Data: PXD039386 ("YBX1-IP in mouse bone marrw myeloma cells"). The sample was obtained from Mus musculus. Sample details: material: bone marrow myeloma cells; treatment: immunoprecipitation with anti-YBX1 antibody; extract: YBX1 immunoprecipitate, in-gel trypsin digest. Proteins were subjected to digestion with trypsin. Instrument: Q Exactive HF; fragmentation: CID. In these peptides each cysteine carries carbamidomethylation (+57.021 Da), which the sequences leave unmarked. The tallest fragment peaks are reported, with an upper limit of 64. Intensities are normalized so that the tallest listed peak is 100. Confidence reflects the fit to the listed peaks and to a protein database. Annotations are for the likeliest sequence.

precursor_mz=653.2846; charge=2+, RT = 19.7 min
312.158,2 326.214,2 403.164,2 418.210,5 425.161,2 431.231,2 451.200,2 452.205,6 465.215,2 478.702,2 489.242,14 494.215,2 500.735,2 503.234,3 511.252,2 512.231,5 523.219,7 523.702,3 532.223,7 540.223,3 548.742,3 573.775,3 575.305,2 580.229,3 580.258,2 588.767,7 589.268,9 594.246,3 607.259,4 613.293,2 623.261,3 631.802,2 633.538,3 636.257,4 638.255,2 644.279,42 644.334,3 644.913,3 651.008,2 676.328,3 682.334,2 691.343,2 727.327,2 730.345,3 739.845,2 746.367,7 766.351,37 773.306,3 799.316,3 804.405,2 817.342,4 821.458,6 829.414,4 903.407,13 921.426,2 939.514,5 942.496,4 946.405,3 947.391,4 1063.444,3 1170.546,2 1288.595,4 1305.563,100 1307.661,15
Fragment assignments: 418.210 -> y3 +QDR; 489.242 -> y4 +A; 766.351 -> y6 +NY; 903.407 -> y7 +H; 452.205 -> y7²⁺; 1063.444 -> y8 +C; 532.223 -> y8²⁺; 588.767 -> y9²⁺ +L; 403.164 -> b3 +ELC; 540.223 -> b4 +H; 817.342 -> b6 +NY; 523.219 -> y8-H2O²⁺; 523.702 -> y8-NH3²⁺; 580.258 -> y9-NH3²⁺; 636.257 -> b5-H2O; 799.316 -> b6-H2O; 512.231 -> a4; 644.279 -> p-H2O²⁺; 1305.563 -> p; 589.268 -> y9²⁺+i
Peptide call: ELCHNYAQDR
Estimated probability: 99%
Precursor mass error: -1.6 ppm
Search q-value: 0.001
From protein: Unconventional myosin-XVIIIa (Myo18a, Q9JMH9)
Neutral mass: 1304.555 Da
Termini: one end was not made by the enzyme
Order taken from the database: N5-Y6, Q8-R10